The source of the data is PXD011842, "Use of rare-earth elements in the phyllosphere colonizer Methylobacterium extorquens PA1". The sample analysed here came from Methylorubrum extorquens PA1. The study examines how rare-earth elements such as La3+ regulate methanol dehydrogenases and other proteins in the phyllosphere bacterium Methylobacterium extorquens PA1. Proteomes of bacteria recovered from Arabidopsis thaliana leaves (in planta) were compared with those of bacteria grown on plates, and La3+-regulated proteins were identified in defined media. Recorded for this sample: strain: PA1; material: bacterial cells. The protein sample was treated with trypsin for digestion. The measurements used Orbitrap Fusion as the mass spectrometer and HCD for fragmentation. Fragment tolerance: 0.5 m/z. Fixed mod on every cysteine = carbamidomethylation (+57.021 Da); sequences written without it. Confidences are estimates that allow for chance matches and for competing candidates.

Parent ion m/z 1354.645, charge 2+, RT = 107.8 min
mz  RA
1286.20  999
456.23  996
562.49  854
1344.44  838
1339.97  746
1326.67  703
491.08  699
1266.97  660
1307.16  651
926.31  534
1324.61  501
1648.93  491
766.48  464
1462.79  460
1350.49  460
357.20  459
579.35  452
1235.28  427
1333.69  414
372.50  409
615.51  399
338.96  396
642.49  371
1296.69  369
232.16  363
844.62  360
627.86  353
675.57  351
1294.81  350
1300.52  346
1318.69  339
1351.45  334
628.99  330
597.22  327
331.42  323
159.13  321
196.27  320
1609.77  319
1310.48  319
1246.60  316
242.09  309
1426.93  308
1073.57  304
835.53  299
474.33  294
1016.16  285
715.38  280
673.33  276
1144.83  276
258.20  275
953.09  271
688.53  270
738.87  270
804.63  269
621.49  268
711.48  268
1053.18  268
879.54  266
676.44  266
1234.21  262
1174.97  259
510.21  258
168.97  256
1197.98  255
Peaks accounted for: {"y(3)": 331.42, "y(4)": 491.08, "y(5)": 562.49, "y(6)": 675.57, "y(7)": 804.63, "y(13)": 1462.79, "y(14)": 1648.93, "b(3)": 258.20, "b(5)": 474.33, "b(11)": 1246.60, "y(18)-H2O++": 1016.16, "b(2)-H2O": 168.97, "b(5)-H2O": 456.23}
Likeliest peptide: VSATDWVEDGWTLDETVELACALK
How sure: probable
Measured neutral mass: 2707.275 Da
Residues whose order the peaks leave open: V1-A3, T4-D5, W6-G10, T12-V17, A22-K24